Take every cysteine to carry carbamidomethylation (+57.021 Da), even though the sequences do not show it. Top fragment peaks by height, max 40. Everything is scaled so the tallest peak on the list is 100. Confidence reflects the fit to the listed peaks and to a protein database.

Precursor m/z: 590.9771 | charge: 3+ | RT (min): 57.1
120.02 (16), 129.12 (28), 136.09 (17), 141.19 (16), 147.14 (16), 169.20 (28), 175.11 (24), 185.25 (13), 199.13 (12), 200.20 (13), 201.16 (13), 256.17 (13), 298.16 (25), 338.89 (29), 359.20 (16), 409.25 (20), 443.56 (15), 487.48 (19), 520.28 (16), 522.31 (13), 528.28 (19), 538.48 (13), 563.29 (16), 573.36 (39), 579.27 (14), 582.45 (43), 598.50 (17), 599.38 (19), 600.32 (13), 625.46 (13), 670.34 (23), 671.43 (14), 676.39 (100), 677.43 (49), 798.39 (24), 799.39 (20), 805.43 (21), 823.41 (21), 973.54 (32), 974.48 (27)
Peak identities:
175.11	y1
409.25	y3
522.31	y4
579.27	y5
676.39	y6
338.89	y6^2+
805.43	y7
973.54	y9
487.48	y9^2+
528.28	b5
599.38	b6
670.34	b7
798.39	b8
625.46	b13^2+
120.02	imm F
677.43	y6 M+1
Best candidate: KDNVAAAQPAQ(deam)PGLFSR - high, 95%
Mods: deamidation on Q11 | Formula: C77H123N23O25 | Mass error: +1.9 ppm | Matched intensity: 48% | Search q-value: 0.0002 | Neutral mass: 1769.909 Da | Residues whose order the peaks leave open: K1-A5, P9-A10, F15-S16

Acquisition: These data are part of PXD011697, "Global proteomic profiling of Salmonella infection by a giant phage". The sample originates from Salmonella phage SPN3US. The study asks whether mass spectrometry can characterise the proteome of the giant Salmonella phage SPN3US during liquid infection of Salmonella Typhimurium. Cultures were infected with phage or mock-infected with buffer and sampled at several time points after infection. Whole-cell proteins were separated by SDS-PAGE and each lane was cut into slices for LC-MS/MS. Cells pelleted, boiled in SDS buffer, separated on 12% SDS-PAGE, each lane cut into six slices, reduced (TCEP), alkylated (iodoacetamide), trypsin digested in gel; HPLC-ESI-MS/MS on Orbitrap Fusion Lumos. The sample: material: cells; medium: M9CA medium with glucose. Digested with trypsin. Data acquired on Orbitrap Fusion Lumos. Fragment tolerance: 0.5 m/z.